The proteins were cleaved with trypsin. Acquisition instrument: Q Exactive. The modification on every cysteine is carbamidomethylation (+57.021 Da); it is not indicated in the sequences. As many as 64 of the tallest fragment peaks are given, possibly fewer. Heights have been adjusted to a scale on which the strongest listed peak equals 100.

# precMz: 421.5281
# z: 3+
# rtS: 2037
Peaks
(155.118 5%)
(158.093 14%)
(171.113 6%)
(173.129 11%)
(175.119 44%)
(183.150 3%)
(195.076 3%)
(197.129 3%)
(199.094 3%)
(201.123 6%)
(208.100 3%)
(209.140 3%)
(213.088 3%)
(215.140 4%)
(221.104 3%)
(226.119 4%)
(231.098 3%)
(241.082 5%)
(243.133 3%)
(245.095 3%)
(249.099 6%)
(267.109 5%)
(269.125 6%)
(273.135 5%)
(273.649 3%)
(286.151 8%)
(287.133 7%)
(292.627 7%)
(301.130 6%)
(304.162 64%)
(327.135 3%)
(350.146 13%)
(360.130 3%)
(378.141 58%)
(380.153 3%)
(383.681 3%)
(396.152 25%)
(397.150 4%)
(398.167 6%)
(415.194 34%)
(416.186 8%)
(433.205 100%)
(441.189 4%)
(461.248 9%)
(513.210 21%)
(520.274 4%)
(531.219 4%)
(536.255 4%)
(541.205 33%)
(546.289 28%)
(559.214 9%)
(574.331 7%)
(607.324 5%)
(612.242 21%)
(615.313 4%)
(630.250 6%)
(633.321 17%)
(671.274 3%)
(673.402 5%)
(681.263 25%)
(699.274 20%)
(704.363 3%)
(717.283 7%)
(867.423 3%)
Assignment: EEHYASLEER
Match confidence: high
Lower-ranked matches: none
PTMs: none
Elemental formula: C53H79N15O21
Theoretical neutral mass: 1261.5575 Da
Intensity explained: 76%
Precursor neutral mass: 1261.562 Da
Labelled peaks:
y1-NH3: 158.093
int SL-CO: 173.129
y1: 175.119
int SL: 201.123
y3-H2O++: 208.100
int LE-CO: 215.140
a2: 231.098
b2-H2O: 241.082
int LE: 243.133
int EH-H2O: 249.099
int EH: 267.109
int HY-CO: 273.135
y4++: 273.649
y2-H2O: 286.151
y2-NH3: 287.133
int HY: 301.130
y2: 304.162
b3-H2O: 378.141
b3: 396.152
y3-H2O: 415.194
y3: 433.205
a4: 531.219
b4-H2O: 541.205
y4: 546.289
b4: 559.214
b5-H2O: 612.242
y5-H2O: 615.313
b5: 630.250
y5: 633.321
b6-H2O: 699.274
y6: 704.363
b6: 717.283
y7: 867.423